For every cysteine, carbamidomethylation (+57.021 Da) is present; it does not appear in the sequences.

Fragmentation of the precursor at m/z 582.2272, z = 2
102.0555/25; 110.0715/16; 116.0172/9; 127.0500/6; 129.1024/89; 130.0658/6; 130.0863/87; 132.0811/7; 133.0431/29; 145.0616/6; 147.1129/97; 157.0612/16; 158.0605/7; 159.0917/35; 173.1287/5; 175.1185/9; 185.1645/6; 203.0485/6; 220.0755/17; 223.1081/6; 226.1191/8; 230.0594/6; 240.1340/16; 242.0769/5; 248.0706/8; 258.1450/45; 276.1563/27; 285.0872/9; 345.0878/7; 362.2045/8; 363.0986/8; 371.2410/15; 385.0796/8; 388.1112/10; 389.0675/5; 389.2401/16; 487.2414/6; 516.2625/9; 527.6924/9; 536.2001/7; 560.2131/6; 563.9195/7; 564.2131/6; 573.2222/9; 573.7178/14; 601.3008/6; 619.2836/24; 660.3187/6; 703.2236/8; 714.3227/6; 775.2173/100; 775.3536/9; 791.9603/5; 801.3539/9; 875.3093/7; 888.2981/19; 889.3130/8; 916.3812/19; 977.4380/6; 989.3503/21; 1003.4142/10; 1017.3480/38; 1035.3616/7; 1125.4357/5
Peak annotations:
m/z 147.11: y1 +K
m/z 276.16: y2 +E
m/z 389.24: y3 +L
m/z 714.32: y6 +TSD[Cation:Na]
m/z 801.35: y7 +S
m/z 916.38: y8 +D
m/z 1003.41: y9 +S
m/z 248.07: b2 +CS
m/z 363.10: b3 +D
m/z 775.22: b7
m/z 888.30: b8 +L
m/z 1017.35: b9 +E
m/z 129.10: y1-H2O
m/z 130.09: y1-NH3
m/z 258.15: y2-H2O
m/z 230.06: b2-H2O
m/z 345.09: b3-H2O
m/z 133.04: a1
m/z 220.08: a2
m/z 989.35: a9
m/z 573.22: prec-H2O++
m/z 573.72: prec-NH3++
m/z 102.06: E immonium
Match: CSDSTSDLEK and a sodium ion in place of a proton (+21.982 Da), position not fixed by the fragments
P(correct): 90%
Precursor neutral mass: 1162.440 Da

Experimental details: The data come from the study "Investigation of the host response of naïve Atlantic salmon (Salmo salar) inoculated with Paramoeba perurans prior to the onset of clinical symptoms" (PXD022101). Biological source: Salmo salar. Experimental condition: material: blood serum. Digestion protease: trypsin. Setup: Q Exactive, HCD.